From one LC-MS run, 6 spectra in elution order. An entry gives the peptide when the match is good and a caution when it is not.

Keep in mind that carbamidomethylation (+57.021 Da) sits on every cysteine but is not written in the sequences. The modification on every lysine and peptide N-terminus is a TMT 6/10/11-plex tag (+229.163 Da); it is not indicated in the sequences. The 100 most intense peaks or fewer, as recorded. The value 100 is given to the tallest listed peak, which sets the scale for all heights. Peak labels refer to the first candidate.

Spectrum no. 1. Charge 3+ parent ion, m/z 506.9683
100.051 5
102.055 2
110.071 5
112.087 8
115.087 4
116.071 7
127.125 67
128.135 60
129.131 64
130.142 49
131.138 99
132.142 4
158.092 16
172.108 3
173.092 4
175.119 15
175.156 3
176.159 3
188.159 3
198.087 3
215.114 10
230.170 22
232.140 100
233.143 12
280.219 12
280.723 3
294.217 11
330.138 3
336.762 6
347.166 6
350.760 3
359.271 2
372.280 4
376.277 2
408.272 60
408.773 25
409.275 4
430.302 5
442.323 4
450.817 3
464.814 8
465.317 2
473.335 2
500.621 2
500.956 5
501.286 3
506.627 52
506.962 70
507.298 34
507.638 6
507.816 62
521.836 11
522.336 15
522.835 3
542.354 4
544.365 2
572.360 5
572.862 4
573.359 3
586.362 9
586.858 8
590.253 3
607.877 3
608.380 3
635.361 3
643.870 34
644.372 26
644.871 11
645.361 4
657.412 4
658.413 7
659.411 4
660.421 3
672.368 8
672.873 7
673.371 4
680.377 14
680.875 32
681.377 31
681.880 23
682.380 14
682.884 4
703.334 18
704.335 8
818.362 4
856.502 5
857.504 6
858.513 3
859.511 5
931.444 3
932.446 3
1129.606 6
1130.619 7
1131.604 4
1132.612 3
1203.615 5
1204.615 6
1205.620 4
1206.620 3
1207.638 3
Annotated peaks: y1+ +R = 175.119 | y2+ +G = 232.140 | y3+ +D = 347.166 | y5+ +NE = 590.253 | y6+ +L = 703.334 | y7+ +D = 818.362 | y8+ +L = 931.444 | b1++ +K = 294.217 | b2++ +L = 350.760 | b3++ +D = 408.272 | b4++ +L = 464.814 | b5++ +N = 521.836 | b6++ +E = 586.362 | b7++ +D = 643.870 | y1-NH3+ = 158.092 | y2-NH3+ = 215.114 | y3-NH3+ = 330.138 | b7-NH3++ = 635.361 | p-H2O+++ = 500.621 | p-NH3+++ = 500.956 | p+++ = 506.627 | imm E = 102.055 | imm R-NH3 = 112.087 | intact tag = 230.170 | reporter = 127.125 | reporter = 128.135 | reporter = 129.131 | reporter = 130.142 | reporter = 131.138 | reporter M+1 = 132.142 | y2+ M+1 = 233.143 | b3++ M+1 = 408.773 | b3++ M+2 = 409.275 | b4++ M+1 = 465.317 | p-NH3+++ M+1 = 501.286 | p+++ M+1 = 506.962 | p+++ M+2 = 507.298 | p+++ M+3 = 507.638 | b5++ M+1 = 522.336 | b5++ M+2 = 522.835 | b7++ M+1 = 644.372 | b7++ M+2 = 644.871 | y6+ M+1 = 704.335 | y8+ M+1 = 932.446
Proposed peptides: {"KLDLNEDGR selected as M+1": 0.90}
Mods: only the fixed ones
Calculated mass: 1516.8615 Da

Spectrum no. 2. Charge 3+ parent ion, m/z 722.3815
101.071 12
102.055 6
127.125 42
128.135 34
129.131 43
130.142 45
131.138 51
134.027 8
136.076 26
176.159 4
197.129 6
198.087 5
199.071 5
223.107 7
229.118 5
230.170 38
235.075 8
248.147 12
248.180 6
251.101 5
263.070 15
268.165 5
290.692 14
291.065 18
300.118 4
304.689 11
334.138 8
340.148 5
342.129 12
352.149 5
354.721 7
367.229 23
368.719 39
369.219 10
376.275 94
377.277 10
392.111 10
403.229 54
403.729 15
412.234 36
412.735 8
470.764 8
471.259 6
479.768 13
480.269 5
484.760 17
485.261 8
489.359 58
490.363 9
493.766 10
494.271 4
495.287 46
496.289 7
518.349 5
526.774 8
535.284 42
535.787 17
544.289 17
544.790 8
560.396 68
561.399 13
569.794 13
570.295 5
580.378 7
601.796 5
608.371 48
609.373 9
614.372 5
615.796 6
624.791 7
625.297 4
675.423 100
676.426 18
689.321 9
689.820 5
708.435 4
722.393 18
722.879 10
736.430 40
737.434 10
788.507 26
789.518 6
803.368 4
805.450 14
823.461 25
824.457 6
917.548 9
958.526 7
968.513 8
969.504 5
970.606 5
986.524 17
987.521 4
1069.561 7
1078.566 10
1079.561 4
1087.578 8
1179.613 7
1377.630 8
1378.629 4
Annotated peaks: -
Proposed peptides: unknown

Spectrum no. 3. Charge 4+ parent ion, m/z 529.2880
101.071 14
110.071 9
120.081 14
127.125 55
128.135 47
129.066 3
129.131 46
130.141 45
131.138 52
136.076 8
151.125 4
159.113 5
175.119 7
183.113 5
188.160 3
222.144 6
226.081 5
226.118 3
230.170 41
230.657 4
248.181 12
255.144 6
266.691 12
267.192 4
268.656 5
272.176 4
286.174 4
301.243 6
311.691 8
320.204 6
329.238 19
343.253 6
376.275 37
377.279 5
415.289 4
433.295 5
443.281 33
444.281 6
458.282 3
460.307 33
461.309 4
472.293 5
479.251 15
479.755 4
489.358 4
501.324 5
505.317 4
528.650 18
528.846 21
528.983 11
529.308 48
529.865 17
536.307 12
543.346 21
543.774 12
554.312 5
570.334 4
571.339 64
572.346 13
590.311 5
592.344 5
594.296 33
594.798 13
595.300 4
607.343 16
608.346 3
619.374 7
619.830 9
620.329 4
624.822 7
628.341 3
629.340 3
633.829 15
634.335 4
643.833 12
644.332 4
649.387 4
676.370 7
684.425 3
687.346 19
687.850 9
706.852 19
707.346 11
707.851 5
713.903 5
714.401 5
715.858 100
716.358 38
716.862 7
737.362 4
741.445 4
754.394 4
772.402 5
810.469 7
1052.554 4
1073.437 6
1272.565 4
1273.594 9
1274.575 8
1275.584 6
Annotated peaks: y1+ +K = 376.275 | y2+ +C = 536.307 | y2++ = 268.656 | y3+ +A = 607.343 | y7++ = 543.774 | y8++ +T = 594.296 | y9++ +V = 643.833 | y10++ +S = 687.346 | y11++ +G = 715.858 | y12++ +I = 772.402 | b1+ +V = 329.238 | b2+ +N = 443.281 | b3+ +Q = 571.339 | b4+ +I = 684.425 | b5+ +G = 741.445 | y3-NH3+ = 590.311 | y11-H2O++ = 706.852 | b3-NH3+ = 554.312 | b6-H2O+ = 810.469 | a1+ = 301.243 | a2+ = 415.289 | a3+ = 543.346 | imm Q = 101.071 | intact tag = 230.170 | reporter = 127.125 | reporter = 128.135 | reporter = 129.131 | reporter = 130.141 | reporter = 131.138 | y1+ M+1 = 377.279 | b2+ M+1 = 444.281 | b3+ M+1 = 572.346 | y8++ M+1 = 594.798 | y8++ M+2 = 595.300 | y3+ M+1 = 608.346 | y9++ M+1 = 644.332 | y10++ M+1 = 687.850 | y11++ M+1 = 716.358 | y11++ M+2 = 716.862
Proposed peptides: {"VNQIGSVTESLQACK with a sodium ion in place of a proton (+21.982 Da) (unlocalised)": 0.85, "VNQIGSVTESIQACK with a sodium ion in place of a proton (+21.982 Da); the site is not settled": 0.05}
I/L variants: identical fragment masses.

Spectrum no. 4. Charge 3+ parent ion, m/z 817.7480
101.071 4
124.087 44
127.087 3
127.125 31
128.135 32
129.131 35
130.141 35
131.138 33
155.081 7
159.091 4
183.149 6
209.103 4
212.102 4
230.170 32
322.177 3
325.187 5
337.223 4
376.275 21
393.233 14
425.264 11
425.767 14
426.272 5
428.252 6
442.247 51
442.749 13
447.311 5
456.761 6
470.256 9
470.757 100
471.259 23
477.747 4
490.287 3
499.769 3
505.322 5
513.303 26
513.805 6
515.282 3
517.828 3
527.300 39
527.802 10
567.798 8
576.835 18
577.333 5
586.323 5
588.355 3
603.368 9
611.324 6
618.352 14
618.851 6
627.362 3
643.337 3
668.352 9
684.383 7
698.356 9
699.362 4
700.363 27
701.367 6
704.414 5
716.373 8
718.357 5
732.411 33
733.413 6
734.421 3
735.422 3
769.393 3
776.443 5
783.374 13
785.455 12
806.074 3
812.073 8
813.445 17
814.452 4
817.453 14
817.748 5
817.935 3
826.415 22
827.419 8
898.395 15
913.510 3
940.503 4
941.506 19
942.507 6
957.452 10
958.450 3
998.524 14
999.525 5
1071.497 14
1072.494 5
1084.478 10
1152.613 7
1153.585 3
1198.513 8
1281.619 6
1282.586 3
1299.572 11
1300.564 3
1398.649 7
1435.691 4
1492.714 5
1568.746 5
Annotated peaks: y6+ = 611.324 | y7+ +S = 698.356 | y8+ +A = 769.393 | y9+ +G = 826.415 | y10+ +M = 957.452 | y11+ +N = 1071.497 | y13+ +PL = 1281.619 | b3+ +GPM = 515.282 | b4+ +A = 586.323 | b5+ +G = 643.337 | b6+ +G = 700.363 | b7+ +I = 813.445 | b8+ +Q = 941.506 | b9+ +G = 998.524 | a7+ = 785.455 | a8+ = 913.510 | imm Q = 101.071 | intact tag = 230.170 | reporter = 127.125 | reporter = 128.135 | reporter = 129.131 | reporter = 130.141 | reporter = 131.138 | y7+ M+1 = 699.362 | b6+ M+1 = 701.367 | b7+ M+1 = 814.452 | y9+ M+1 = 827.419 | b8+ M+1 = 942.507 | y10+ M+1 = 958.450 | b9+ M+1 = 999.525 | y11+ M+1 = 1072.494
Proposed peptides: {"GPMAGGIQGP(ox)GPLNMGASGPQGPR selected as M+2": 0.95}
Mods: oxidation on P10
Calculated mass: 2448.2205 Da

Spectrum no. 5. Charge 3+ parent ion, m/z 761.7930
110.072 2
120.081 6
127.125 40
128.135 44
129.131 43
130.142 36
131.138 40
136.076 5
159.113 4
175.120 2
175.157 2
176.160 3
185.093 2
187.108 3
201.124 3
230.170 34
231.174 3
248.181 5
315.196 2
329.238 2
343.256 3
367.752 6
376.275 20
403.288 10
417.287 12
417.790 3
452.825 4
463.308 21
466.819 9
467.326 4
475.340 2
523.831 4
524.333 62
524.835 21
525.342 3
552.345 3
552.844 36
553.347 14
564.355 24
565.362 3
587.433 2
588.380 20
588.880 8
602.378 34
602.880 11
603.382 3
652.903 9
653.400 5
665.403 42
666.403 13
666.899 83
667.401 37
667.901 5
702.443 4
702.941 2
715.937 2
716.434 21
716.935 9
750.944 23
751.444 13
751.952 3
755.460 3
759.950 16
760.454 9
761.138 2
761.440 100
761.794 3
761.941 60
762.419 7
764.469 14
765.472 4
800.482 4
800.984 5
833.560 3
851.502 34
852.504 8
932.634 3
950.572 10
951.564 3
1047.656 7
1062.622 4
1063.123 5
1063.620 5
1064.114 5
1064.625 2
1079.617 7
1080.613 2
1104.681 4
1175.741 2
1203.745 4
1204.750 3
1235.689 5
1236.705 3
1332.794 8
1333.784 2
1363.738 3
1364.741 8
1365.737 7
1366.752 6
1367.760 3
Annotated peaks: y1+ +K = 376.275 | y2+ +S = 463.308 | y3+ +T = 564.355 | y4+ +T = 665.403 | y5+ +V = 764.469 | y6+ +S = 851.502 | y7+ +V = 950.572 | y8+ +E = 1079.617 | b1+ +K = 587.433 | b2++ +F = 367.752 | b3+ +V = 833.560 | b3++ = 417.287 | b4+ +V = 932.634 | b4++ = 466.819 | b5+ +D = 1047.656 | b5++ = 524.333 | b6+ +G = 1104.681 | b6++ = 552.844 | b7+ +V = 1203.745 | b7++ = 602.378 | b8+ +E = 1332.794 | b8++ = 666.899 | b9++ +V = 716.434 | b10++ +S = 759.950 | b10-H2O++ = 750.944 | b11-H2O++ = 800.482 | p-H2O+++ = 755.460 | int. VS-CO = 159.113 | int. VS = 187.108 | int. VT = 201.124 | imm F = 120.081 | intact tag = 230.170 | reporter = 127.125 | reporter = 128.135 | reporter = 129.131 | reporter = 130.142 | reporter = 131.138 | intact tag M+1 = 231.174 | b3++ M+1 = 417.790 | b5++ M+1 = 524.835 | b6++ M+1 = 553.347 | y3+ M+1 = 565.362 | b7++ M+1 = 602.880 | b7++ M+2 = 603.382 | y4+ M+1 = 666.403 | b8++ M+1 = 667.401 | b8++ M+2 = 667.901 | b9++ M+1 = 716.935 | b10-H2O++ M+1 = 751.444 | b10-H2O++ M+2 = 751.952 | b10++ M+1 = 760.454 | y5+ M+1 = 765.472 | b11-H2O++ M+1 = 800.984 | y6+ M+1 = 852.504 | y8+ M+1 = 1080.613 | b7+ M+1 = 1204.750
Proposed peptides: {"KFVVDGVEVSVTTSK selected as M+1": 0.99}
Mods: only the fixed ones
Calculated mass: 2281.3502 Da

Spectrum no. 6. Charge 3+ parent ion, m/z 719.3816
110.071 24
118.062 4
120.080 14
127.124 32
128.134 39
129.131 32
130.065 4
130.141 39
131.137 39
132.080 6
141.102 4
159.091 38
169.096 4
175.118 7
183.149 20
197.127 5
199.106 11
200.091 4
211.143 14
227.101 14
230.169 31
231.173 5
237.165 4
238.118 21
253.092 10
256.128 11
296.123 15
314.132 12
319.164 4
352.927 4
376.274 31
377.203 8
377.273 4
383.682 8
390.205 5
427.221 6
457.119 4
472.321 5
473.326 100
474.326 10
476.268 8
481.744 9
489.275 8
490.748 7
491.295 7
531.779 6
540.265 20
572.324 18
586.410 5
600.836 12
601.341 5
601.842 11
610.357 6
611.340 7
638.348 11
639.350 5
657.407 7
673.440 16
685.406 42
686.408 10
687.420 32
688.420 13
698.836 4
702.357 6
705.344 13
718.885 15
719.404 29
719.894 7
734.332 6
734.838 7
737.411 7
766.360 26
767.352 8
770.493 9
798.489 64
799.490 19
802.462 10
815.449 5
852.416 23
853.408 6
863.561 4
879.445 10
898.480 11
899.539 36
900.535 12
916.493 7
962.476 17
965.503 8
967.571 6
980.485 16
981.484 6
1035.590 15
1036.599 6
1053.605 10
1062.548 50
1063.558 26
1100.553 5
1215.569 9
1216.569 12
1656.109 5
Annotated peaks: y1+ +R = 175.118 | y3+ +SQ = 390.205 | y4+ +V = 489.275 | y6+ +SE = 705.344 | y7+ +F = 852.416 | y8+ +L = 965.503 | y9+ +P = 1062.548 | y9++ = 531.779 | b1+ +M(ox) = 377.203 | b2+ +Y = 540.265 | b4+ +PE = 766.360 | b5+ +L = 879.445 | b6+ +T = 980.485 | b2-CH4SO+ = 476.268 | b4-CH4SO+ = 702.357 | b5-CH4SO+ = 815.449 | b6-CH4SO+ = 916.493 | b6-H2O+ = 962.476 | imm F = 120.080 | intact tag = 230.169 | reporter = 127.124 | reporter = 128.134 | reporter = 129.131 | reporter = 130.141 | reporter = 131.137 | intact tag M+1 = 231.173 | b6+ M+1 = 981.484 | y9+ M+1 = 1063.558
Proposed peptides: {"M(ox)YPELTLPLFSEVSQR selected as M+1": 0.99}
Mods: oxidation on M1
Calculated mass: 2154.1234 Da

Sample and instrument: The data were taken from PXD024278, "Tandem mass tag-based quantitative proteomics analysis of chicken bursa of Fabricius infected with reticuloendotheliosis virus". The material is from Gallus gallus. Recorded for this sample: strain: specific-pathogen-free chicken; material: bursa of Fabricius; fraction: 8. The digesting enzyme was trypsin. Spectra were acquired by HCD fragmentation; the instrument was Q Exactive Plus.